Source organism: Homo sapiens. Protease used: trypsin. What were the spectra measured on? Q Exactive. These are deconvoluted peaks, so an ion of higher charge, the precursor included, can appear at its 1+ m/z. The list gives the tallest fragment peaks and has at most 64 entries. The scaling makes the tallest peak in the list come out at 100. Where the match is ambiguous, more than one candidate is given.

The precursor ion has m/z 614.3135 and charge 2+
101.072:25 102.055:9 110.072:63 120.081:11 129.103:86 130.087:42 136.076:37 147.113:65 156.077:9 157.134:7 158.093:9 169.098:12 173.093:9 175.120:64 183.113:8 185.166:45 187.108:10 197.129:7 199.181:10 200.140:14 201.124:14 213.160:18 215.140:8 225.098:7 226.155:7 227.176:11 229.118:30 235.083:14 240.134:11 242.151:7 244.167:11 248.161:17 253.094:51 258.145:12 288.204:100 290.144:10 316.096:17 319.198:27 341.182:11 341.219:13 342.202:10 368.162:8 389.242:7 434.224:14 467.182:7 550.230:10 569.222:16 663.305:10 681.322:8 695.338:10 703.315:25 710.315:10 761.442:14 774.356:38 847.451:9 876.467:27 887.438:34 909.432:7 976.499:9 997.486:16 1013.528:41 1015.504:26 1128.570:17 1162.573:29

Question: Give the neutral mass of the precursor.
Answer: The expression (m/z − 1.00728) × 2 evaluates to 1226.612 Da.

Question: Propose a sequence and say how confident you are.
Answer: VDHDTIIDATK
Estimated probability: 99%

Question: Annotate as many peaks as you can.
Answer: 110.072 [immonium H], 129.103 [y1-H2O], 130.087 [y1-NH3], 147.113 [y1], 187.108 [a2], 248.161 [y2], 319.198 [y3], 342.202 [internal IID], 434.224 [y4], 550.230 [b5-H2O], 663.305 [b6-H2O], 681.322 [b6], 761.442 [y7], 876.467 [y8], 909.432 [b8], 1013.528 [y9]

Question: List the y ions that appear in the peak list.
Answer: y1, y2, y3, y4, y7, y8 and y9.

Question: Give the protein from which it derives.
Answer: Histone-lysine N-methyltransferase SETD1A (SETD1A, O15047), residues 1627 to 1637; it is shared, with other genes numbering 1.

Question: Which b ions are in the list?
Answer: b6 and b8.

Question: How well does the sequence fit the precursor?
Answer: Against the calculated m/z of 614.3144, the error is -1.5 ppm.